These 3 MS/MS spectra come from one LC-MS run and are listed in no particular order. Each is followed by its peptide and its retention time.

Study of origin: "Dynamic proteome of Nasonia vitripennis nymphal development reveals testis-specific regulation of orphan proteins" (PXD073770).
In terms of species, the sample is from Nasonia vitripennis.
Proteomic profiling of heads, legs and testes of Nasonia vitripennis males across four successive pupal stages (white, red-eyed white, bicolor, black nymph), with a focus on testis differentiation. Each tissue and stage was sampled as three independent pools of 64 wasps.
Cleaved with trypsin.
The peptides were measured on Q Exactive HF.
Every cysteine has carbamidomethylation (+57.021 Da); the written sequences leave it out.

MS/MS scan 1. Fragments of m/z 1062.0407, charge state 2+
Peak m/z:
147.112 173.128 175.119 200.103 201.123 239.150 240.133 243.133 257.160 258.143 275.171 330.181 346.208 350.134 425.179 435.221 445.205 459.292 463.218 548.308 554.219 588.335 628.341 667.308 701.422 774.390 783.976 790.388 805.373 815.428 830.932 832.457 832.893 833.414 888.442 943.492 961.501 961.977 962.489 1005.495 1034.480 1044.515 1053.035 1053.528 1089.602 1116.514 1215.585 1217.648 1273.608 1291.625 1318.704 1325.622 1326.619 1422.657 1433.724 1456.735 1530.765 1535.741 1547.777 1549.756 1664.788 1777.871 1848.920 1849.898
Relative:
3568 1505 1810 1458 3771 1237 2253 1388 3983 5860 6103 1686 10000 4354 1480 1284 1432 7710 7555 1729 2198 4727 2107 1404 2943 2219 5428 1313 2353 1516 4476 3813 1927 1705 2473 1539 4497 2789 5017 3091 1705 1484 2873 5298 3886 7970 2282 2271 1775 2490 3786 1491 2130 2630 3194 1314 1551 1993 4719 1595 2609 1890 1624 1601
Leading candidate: ISFDLNDTQKEMLELAQK - 99%
Fragment ions: 147.112 [y1], 275.171 [y2], 346.208 [y3], 459.292 [y4], 588.335 [y5], 701.422 [y6], 832.457 [y7], 961.501 [y8], 1089.602 [y9], 1217.648 [y10], 1318.704 [y11], 1433.724 [y12], 1547.777 [y13], 774.390 [y13++], 830.932 [y14++], 888.442 [y15++], 961.977 [y16++], 1005.495 [y17++], 201.123 [b2], 463.218 [b4], 805.373 [b7], 1034.480 [b9], 1291.625 [b11], 1422.657 [b12], 1535.741 [b13], 1664.788 [b14], 832.893 [b14++], 1777.871 [b15], 1848.920 [b16], 257.160 [y2-H2O], 258.143 [y2-NH3], 815.428 [y7-NH3], 943.492 [y8-H2O], 330.181 [b3-H2O], 445.205 [b4-H2O], 1273.608 [b11-H2O], 173.128 [a2], 435.221 [a4], 1053.035 [p-H2O++], 1053.528 [p-NH3++], 200.103 [int(AQ)], 243.133 [int(LE)], 350.134 [int(SFD)]
Eluted at 80.9 min

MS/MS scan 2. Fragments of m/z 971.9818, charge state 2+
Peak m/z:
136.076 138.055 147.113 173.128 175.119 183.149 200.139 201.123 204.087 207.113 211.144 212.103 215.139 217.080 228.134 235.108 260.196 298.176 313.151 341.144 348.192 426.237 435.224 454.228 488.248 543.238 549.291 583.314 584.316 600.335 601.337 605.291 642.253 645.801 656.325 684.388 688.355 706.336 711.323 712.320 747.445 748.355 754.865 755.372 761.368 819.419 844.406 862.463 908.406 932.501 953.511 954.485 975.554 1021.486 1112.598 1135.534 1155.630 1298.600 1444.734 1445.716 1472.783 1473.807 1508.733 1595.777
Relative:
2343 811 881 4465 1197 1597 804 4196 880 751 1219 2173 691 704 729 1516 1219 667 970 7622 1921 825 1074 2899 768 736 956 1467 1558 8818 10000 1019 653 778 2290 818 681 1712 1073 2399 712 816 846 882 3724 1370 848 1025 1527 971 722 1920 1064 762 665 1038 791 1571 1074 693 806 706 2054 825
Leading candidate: SIFSPIYNIM(ox)PDKSDLS - 99%
Fragment ions: 549.291 [y5], 761.368 [y7], 908.406 [y8], 1021.486 [y9], 1135.534 [y10], 1298.600 [y11], 706.336 [y12++], 1508.733 [y13], 754.865 [y13++], 1595.777 [y14], 201.123 [b2], 348.192 [b3], 435.224 [b4], 844.406 [y8-CH4SO], 1444.734 [y13-CH4SO], 173.128 [a2], 298.176 [int(SPI)], 488.248 [int(PIYN)], 543.238 [int(PDKSD)], 601.337 [int(PIYNI)], 656.325 [int(PDKSDL)], 136.076 [Imm-Y], 755.372 [y13++ isotope]
Eluted at 81.1 min

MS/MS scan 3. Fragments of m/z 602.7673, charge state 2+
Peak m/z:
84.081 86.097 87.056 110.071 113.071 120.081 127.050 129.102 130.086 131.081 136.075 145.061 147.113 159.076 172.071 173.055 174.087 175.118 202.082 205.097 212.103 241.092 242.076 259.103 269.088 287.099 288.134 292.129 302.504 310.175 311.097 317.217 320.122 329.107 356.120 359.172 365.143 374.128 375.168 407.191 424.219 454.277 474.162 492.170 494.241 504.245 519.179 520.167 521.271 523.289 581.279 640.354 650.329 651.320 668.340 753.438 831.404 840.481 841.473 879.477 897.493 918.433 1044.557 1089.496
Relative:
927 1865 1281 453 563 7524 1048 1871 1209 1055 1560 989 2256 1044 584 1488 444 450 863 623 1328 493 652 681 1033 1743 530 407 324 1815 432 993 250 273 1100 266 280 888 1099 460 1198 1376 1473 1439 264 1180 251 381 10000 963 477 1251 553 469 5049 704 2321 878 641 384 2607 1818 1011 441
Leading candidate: N(deam)GNSYFPNYK - 99%
Fragment ions: 147.113 [y1], 310.175 [y2], 424.219 [y3], 521.271 [y4], 668.340 [y5], 831.404 [y6], 918.433 [y7], 1089.496 [y9], 173.055 [b2], 287.099 [b3], 374.128 [b4], 129.102 [y1-H2O], 130.086 [y1-NH3], 407.191 [y3-NH3], 504.245 [y4-NH3], 269.088 [b3-H2O], 356.120 [b4-H2O], 519.179 [b5-H2O], 520.167 [b5-NH3], 145.061 [a2], 259.103 [a3], 172.071 [int(GN)], 174.087 [int(NS-CO)], 202.082 [int(NS)], 212.103 [int(PN)], 359.172 [int(FPN)], 365.143 [int(NSY)], 375.168 [int(PNY)], 84.081 [Imm-K-NH3], 87.056 [Imm-N], 120.081 [Imm-F], 136.075 [Imm-Y]
Eluted at 56.3 min